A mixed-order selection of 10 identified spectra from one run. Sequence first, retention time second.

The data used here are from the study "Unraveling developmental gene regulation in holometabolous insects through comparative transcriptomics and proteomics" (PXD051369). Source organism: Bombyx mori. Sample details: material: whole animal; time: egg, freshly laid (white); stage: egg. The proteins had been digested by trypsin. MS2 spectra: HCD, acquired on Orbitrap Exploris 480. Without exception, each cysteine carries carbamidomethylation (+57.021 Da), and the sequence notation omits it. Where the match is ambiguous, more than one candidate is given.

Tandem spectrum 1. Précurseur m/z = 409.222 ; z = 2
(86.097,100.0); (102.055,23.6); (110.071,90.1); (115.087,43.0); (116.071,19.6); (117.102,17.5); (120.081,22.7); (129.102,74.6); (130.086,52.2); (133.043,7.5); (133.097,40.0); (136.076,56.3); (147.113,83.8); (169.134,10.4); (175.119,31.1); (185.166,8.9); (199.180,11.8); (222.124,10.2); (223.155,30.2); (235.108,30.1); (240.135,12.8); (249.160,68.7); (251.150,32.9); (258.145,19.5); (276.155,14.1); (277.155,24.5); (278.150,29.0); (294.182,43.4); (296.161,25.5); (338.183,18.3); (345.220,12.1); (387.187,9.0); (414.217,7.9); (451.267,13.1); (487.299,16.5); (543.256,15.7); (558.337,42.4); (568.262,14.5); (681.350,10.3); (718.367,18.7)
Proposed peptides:
  VCAAAGLR (prob. 99%)
Ions assigned:
86.097  L/I immonium
558.337  y6
175.119  y1
718.367  y7
487.299  y5
133.043  C(cam) immonium
Retention time: 35.5 min

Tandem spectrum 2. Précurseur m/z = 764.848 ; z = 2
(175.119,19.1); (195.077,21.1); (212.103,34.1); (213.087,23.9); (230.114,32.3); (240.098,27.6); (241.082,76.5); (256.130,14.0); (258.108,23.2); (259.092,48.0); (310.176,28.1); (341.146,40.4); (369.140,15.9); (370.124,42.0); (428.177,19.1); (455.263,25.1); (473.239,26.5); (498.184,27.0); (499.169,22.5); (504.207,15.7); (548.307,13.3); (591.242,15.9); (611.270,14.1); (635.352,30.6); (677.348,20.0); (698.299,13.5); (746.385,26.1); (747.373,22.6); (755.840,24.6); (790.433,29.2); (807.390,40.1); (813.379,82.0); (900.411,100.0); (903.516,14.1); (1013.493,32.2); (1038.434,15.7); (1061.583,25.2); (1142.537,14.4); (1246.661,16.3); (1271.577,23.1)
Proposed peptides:
  QEEEISPNEYYK (prob. 90%)
Ions assigned:
900.411  y7
813.379  y6
241.082  b2-NH3
259.092  EE internal
370.124  b3-NH3
341.146  PNE internal
212.103  PN internal
230.114  a2
1013.493  y8
310.176  y2
240.098  b2-H2O
498.184  b4-H2O
473.239  y3
755.840  p-H2O++
258.108  b2
1271.577  y10
499.169  b4-NH3
428.177  SPNE internal
369.140  b3-H2O
1038.434  b9-H2O
504.207  PNEY internal
1142.537  y9
611.270  b5-H2O
698.299  b6-H2O
Retention time: 56.6 min

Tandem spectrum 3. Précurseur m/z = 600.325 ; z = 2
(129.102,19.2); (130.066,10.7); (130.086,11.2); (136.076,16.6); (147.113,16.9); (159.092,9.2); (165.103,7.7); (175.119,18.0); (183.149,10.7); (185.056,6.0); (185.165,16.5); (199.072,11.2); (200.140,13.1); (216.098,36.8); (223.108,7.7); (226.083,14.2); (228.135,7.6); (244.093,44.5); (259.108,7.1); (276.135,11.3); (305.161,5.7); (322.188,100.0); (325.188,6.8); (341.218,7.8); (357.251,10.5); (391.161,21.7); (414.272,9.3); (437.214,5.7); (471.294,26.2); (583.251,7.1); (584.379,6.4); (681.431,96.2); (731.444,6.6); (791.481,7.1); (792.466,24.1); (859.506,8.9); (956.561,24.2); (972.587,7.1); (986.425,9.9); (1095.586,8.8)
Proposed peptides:
  NEFQPIGGPIK (prob. 99%)
Ions assigned:
681.431  y7
244.093  b2
216.098  a2
471.294  y5
956.561  y9
792.466  y8-NH3
391.161  b3
129.102  y1-H2O
147.113  y1
226.083  b2-H2O
276.135  FQ internal
130.086  y1-NH3
357.251  y3
414.272  y4
341.218  y7++
228.135  IGG internal
325.188  PIGG internal
584.379  y6
Retention time: 71.2 min

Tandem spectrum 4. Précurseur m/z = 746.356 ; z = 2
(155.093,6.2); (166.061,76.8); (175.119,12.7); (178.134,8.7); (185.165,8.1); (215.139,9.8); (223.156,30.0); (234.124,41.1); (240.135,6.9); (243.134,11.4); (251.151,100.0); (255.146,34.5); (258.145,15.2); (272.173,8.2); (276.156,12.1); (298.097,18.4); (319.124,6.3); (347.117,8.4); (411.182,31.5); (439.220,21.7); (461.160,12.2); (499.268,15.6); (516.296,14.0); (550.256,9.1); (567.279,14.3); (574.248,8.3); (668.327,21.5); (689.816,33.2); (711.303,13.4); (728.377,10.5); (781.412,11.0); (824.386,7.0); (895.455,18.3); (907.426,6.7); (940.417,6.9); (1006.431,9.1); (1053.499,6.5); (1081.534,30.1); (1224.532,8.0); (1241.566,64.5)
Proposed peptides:
  IHCWNLTQYEK (prob. 99%)
Ions assigned:
251.151  b2
1241.566  y9
689.816  y10++
411.182  b3
1081.534  y8
223.156  a2
439.220  y3
668.327  y5
298.097  HC internal
895.455  y7
258.145  y2-H2O
567.279  y4
711.303  b5
461.160  CWN internal
276.156  y2
781.412  y6
215.139  LT internal
550.256  y4-NH3
347.117  CW internal
574.248  CWNL internal
1224.532  y9-NH3
824.386  b6
907.426  b7-H2O
1053.499  b8
319.124  CW-CO internal
Retention time: 63.7 min

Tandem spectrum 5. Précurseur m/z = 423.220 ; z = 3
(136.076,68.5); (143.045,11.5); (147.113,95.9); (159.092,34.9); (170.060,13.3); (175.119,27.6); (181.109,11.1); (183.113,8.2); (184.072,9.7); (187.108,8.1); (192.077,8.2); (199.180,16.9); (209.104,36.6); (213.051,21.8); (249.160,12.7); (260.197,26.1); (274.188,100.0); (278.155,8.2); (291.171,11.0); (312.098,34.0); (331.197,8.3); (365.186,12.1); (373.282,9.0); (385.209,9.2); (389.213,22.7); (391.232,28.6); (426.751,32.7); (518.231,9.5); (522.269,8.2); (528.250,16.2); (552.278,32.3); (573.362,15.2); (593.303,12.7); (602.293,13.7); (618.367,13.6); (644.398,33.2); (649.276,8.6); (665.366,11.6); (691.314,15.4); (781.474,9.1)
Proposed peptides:
  NDWAHAAELIK (prob. 99%)
Ions assigned:
147.113  y1
159.092  W immonium
644.398  y6
426.751  y8++
391.232  y7++
260.197  y2
213.051  b2-NH3
573.362  y5
385.209  AAEL internal
373.282  y3
Retention time: 74.8 min

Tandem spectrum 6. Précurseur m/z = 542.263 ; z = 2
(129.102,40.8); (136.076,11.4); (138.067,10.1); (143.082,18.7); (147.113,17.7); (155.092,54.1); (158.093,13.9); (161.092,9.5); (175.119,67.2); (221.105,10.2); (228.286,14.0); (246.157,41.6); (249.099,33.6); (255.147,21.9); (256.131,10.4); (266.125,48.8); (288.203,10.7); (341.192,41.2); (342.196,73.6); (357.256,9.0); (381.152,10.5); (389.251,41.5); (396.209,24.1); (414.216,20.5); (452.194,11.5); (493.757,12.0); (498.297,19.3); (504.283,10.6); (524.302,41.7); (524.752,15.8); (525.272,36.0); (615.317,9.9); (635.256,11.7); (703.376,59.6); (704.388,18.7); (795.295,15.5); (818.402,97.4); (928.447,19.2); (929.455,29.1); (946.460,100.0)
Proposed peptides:
  HQDAQDTIR (prob. 99%)
Ions assigned:
946.460  y8
818.402  y7
175.119  y1
703.376  y6
266.125  b2
389.251  y3
249.099  b2-NH3
928.447  y8-H2O
158.093  y1-NH3
452.194  b4
288.203  y2
504.283  y4
381.152  b3
615.317  y5-NH3
Retention time: 20.5 min

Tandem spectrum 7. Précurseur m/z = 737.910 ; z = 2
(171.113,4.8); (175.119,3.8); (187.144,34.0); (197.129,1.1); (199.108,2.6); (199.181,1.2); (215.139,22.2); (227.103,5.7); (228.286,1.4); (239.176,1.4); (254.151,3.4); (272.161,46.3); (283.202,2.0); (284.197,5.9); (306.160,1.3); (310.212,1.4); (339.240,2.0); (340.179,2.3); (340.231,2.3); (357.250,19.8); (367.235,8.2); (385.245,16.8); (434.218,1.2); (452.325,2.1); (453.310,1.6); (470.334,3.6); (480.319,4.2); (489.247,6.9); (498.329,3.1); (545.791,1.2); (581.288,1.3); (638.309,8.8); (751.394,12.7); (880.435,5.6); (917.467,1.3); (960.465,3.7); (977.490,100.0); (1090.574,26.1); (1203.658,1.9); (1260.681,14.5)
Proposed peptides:
  TLGILPEIGFQMR (prob. 99%)
Ions assigned:
977.490  y8
272.161  b3
187.144  a2
1090.574  y9
215.139  b2
357.250  a4
385.245  b4
1260.681  y11
751.394  y6
638.309  y5
367.235  b4-H2O
489.247  y8++
284.197  LGI internal
227.103  PE internal
880.435  y7
171.113  LG internal
480.319  b5-H2O
175.119  y1
960.465  y8-NH3
470.334  a5
254.151  b3-H2O
498.329  b5
199.108  PE-CO internal
1203.658  y10
306.160  y2
581.288  y4
545.791  y9++
434.218  y3
197.129  b2-H2O
Retention time: 111.6 min

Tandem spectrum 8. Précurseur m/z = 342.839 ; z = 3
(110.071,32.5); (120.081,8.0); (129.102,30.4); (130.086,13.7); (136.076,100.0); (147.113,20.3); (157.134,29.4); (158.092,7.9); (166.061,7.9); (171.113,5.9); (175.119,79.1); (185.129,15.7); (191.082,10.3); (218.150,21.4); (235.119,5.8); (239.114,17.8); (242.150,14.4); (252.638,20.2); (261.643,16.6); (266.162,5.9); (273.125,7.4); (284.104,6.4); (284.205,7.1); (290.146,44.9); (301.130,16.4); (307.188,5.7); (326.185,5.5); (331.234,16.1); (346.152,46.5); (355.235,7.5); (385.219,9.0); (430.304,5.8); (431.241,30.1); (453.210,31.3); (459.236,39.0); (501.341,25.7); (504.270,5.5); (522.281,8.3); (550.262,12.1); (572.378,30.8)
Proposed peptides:
  EPHLPYDR (prob. 99%)
Ions assigned:
136.076  Y immonium
175.119  y1
346.152  b3-H2O
290.146  y2
459.236  b4-H2O
110.071  H immonium
453.210  y3
550.262  y4
158.092  y1-NH3
235.119  PH internal
Retention time: 45.6 min

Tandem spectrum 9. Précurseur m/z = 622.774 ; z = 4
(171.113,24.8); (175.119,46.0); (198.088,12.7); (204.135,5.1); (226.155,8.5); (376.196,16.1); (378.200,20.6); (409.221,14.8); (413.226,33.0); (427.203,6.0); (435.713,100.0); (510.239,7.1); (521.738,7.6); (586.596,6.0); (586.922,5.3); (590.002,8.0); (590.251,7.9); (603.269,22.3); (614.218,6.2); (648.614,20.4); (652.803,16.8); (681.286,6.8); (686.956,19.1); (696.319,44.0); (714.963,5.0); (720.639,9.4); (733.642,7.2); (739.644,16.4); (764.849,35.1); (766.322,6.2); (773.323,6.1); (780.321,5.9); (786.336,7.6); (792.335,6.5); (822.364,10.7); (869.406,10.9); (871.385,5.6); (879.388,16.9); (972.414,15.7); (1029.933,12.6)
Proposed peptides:
  LGTGTDGENDHSVYGDDRADTHR (prob. 99%)
Ions assigned:
435.713  y7++
175.119  y1
696.319  y12++
764.849  y13++
413.226  y3
171.113  b2
603.269  y10++
378.200  y6++
648.614  y17+++
686.956  y18+++
879.388  y15++
652.803  y11++
739.644  y20+++
972.414  y17++
1029.933  y18++
822.364  y14++
720.639  y19+++
521.738  y9++
510.239  y13+++
792.335  y22+++
773.323  y21+++
427.203  y7-NH3++
586.596  y15+++
Retention time: 33.0 min

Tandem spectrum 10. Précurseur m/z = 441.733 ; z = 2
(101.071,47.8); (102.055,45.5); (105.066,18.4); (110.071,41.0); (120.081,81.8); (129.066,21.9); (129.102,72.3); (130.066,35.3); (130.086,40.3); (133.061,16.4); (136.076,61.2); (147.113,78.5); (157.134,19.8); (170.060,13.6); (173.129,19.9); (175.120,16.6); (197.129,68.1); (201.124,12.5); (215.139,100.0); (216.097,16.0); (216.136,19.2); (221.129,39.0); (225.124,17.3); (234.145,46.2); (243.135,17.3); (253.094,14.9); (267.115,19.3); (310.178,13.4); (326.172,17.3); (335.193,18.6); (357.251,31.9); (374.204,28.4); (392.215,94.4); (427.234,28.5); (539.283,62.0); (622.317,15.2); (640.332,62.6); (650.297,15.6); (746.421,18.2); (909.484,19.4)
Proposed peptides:
  ELTFGTSK (prob. 99%)
Ions assigned:
215.139  a2
392.215  y4
120.081  F immonium
147.113  y1
129.102  y1-H2O
640.332  y6
539.283  y5
234.145  y2
102.055  a1
130.086  y1-NH3
374.204  y4-H2O
216.136  y2-H2O
335.193  y3
225.124  b2-H2O
243.135  b2
326.172  b3-H2O
622.317  y6-H2O
Retention time: 51.3 min